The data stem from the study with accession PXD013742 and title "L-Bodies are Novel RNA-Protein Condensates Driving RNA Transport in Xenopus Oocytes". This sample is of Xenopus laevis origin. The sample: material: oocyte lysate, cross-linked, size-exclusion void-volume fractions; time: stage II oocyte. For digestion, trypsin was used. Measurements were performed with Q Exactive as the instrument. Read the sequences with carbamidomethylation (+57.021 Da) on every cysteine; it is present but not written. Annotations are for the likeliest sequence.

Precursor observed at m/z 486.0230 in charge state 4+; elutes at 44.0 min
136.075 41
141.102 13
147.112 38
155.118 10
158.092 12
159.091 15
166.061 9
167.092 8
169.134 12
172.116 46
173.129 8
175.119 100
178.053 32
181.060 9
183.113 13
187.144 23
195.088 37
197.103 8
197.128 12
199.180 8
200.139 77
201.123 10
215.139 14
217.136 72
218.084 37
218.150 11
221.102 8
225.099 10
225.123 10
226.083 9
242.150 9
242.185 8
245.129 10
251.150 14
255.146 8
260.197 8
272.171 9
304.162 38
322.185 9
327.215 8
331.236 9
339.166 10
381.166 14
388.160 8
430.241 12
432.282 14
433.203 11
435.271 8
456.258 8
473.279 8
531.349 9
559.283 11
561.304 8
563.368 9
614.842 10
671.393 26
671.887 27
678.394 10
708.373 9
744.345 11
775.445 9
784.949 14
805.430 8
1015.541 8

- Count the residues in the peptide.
  16 residues long.

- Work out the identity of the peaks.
  y_1 = 175.119, y_2 = 304.162, y_3 = 433.203, y_4 = 561.304, y_5 = 708.373, y_6 = 805.430, y_8 = 1015.541, y_10^2 = 614.842, y_11^2 = 671.393, y_13^2 = 784.949, b_2 = 245.129, y_1-NH3 = 158.092, a_2 = 217.136, LGR internal = 327.215

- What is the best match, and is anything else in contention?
  MLQNILGRPLPFKEER (0.99)

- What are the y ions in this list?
  y1, y2, y3, y4, y5, y6, y8, y10, y11 and y13.